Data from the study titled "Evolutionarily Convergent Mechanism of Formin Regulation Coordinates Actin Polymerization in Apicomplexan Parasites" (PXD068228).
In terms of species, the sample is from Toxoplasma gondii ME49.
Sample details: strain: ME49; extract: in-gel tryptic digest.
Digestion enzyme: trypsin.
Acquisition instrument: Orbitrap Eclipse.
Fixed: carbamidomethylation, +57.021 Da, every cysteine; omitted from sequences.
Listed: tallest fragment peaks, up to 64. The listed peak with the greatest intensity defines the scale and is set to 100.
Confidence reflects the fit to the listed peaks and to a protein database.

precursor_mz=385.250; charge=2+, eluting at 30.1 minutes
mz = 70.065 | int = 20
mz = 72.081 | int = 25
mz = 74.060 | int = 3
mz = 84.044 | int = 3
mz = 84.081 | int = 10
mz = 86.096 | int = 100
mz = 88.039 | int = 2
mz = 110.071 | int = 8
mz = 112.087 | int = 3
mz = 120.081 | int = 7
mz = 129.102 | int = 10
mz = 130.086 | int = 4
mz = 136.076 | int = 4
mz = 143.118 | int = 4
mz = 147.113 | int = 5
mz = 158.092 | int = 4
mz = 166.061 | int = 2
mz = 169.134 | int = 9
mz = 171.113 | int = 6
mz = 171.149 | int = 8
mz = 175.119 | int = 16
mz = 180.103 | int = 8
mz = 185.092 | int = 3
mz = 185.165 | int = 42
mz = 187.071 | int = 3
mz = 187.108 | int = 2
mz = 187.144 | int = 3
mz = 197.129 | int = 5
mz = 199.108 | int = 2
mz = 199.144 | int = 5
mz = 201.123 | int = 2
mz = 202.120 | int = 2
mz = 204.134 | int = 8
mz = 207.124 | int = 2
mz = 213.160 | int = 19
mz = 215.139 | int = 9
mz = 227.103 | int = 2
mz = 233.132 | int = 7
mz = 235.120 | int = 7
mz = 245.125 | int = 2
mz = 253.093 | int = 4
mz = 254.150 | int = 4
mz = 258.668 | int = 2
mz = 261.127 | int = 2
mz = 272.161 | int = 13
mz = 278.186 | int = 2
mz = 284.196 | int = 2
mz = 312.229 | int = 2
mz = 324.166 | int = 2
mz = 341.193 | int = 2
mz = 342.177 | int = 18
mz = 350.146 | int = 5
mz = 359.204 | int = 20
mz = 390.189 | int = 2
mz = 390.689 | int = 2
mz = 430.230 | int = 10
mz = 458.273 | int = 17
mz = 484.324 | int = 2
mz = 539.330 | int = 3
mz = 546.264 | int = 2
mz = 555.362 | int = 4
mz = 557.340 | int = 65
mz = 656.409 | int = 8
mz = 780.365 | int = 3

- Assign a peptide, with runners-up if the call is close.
  LVVVPSR (confidence 0.99)

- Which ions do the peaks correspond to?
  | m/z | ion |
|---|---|
| 86.096 | immonium L/I |
| 557.340 | y5 |
| 185.165 | a2 |
| 72.081 | immonium V |
| 359.204 | y3 |
| 70.065 | immonium P |
| 213.160 | b2 |
| 342.177 | y3-NH3 |
| 458.273 | y4 |
| 175.119 | y1 |
| 169.134 | internal VP-CO |
| 171.149 | internal VV-CO |
| 656.409 | y6 |
| 197.129 | internal VP |
| 199.144 | internal VV |
| 158.092 | y1-NH3 |
| 185.092 | internal PS |
| 112.087 | immonium R-NH3 |
| 539.330 | y5-H2O |
| 245.125 | y2-NH3 |
| 341.193 | y3-H2O |
| 312.229 | b3 |